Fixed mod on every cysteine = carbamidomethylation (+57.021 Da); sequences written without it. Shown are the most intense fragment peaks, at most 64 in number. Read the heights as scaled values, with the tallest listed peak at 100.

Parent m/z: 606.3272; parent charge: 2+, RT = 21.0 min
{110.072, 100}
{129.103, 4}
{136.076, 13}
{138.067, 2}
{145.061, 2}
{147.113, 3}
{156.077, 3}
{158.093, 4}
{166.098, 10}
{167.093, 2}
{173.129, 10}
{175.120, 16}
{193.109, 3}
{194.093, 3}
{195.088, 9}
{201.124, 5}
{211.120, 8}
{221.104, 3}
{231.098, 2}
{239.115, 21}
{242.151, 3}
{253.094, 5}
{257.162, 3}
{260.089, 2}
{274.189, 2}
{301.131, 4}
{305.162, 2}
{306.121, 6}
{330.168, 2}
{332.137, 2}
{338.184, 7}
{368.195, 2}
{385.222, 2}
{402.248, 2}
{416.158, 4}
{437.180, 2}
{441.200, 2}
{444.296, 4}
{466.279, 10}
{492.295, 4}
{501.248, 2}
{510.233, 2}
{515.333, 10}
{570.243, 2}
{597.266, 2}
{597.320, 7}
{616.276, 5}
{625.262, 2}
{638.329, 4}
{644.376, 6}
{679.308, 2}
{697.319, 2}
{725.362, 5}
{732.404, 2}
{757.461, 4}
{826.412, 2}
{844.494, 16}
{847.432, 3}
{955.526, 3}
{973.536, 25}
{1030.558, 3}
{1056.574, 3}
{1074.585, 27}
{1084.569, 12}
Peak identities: {"175.120": "y1 +R", "274.189": "y2 +V", "402.248": "y3 +Q", "515.333": "y4 +L", "644.376": "y5 +E", "757.461": "y6 +L", "844.494": "y7 +S", "973.536": "y8 +E", "1074.585": "y9 +T", "239.115": "b2 +HT", "697.319": "b6", "158.093": "y1-NH3", "257.162": "y2-NH3", "385.222": "y3-NH3", "955.526": "y8-H2O", "1056.574": "y9-H2O", "221.104": "b2-H2O", "437.180": "b4-H2O", "679.308": "b6-H2O", "211.120": "a2", "597.320": "parent-H2O++", "173.129": "internal SL-CO", "201.124": "internal SL", "231.098": "internal TE", "242.151": "internal LQ", "330.168": "internal ESL", "110.072": "H immonium"}
Best candidate: HTESLELQVR (99%)
PTMs: none; Calculated monoisotopic mass: 1210.6306 Da; Bond coverage: 9 of 9; Protein match: Extended synaptotagmin-1 (ESYT1, Q9BSJ8); Location: 857-866; Taxon: Homo sapiens; Stretches of unproven order: none

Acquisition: The sample analysed here came from Homo sapiens. The sample: clinical group: histologically normal; time: adult; material: CD4+ T cells; extract: basic reversed-phase peptide fractionation; method: basic reversed-phase fractionation, LTQ Orbitrap Velos; fraction: 18. Ion dissociation was performed by HCD.